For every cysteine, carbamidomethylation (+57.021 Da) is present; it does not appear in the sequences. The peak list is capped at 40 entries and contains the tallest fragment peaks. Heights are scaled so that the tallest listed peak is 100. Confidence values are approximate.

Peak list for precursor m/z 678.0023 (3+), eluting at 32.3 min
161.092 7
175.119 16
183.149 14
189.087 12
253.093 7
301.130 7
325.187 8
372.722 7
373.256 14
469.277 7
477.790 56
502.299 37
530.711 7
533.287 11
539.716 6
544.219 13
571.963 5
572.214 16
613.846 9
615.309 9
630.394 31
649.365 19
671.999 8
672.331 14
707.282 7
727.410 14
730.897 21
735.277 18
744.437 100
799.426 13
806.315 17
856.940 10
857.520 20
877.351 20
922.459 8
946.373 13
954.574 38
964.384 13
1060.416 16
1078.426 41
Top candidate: STMDHYAASNPLNKEVVR, very high
Modified residues: none
Theoretical neutral mass: 2030.9844 Da
Precursor mass error: +0.3 ppm
Matched intensity: 96%
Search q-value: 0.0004
Precursor neutral mass: 2030.985 Da
Peak assignments:
| m/z | ion |
|---|---|
| 175.119 | y1 +R |
| 373.256 | y3 +VV |
| 502.299 | y4 +E |
| 630.394 | y5 +K |
| 744.437 | y6 +N |
| 372.722 | y6 2+ |
| 857.520 | y7 +L |
| 954.574 | y8 +P |
| 477.790 | y8 2+ |
| 613.846 | y11 2+ +ASN |
| 649.365 | y12 2+ +A |
| 730.897 | y13 2+ +Y |
| 799.426 | y14 2+ +H |
| 856.940 | y15 2+ +D |
| 922.459 | y16 2+ +M |
| 615.309 | y16 3+ |
| 189.087 | b2 +ST |
| 572.214 | b5 +MDH |
| 735.277 | b6 +Y |
| 806.315 | b7 +A |
| 877.351 | b8 +A |
| 964.384 | b9 +S |
| 1078.426 | b10 +N |
| 539.716 | b10 2+ |
| 727.410 | y6-NH3 |
| 469.277 | y8-NH3 2+ |
| 946.373 | b9-H2O |
| 1060.416 | b10-H2O |
| 530.711 | b10-H2O 2+ |
| 161.092 | a2 |
| 544.219 | a5 |
| 707.282 | a6 |
| 671.999 | precursor-H2O 3+ |
| 672.331 | precursor-NH3 3+ |
| 253.093 | internal DH |
| 301.130 | internal HY |
| 325.187 | internal NPL |

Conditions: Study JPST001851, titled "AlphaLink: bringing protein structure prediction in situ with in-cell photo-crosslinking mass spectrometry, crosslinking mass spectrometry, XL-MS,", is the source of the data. Derived from Escherichia coli. Recorded for this sample: run type: fraction series; strain: K12; material: cells; treatment: photo-leucine labelling and in-cell UV crosslinking; dose: 0.75 mM photo-leucine; time: 22 h growth; medium: M9 minimal medium with 0.2% glucose; extract: membrane fraction, crosslinked peptides enriched by SCX and SEC; fraction: SCX20_SEC10. The peptides result from digestion with trypsin. Spectra were acquired on Orbitrap Fusion Lumos.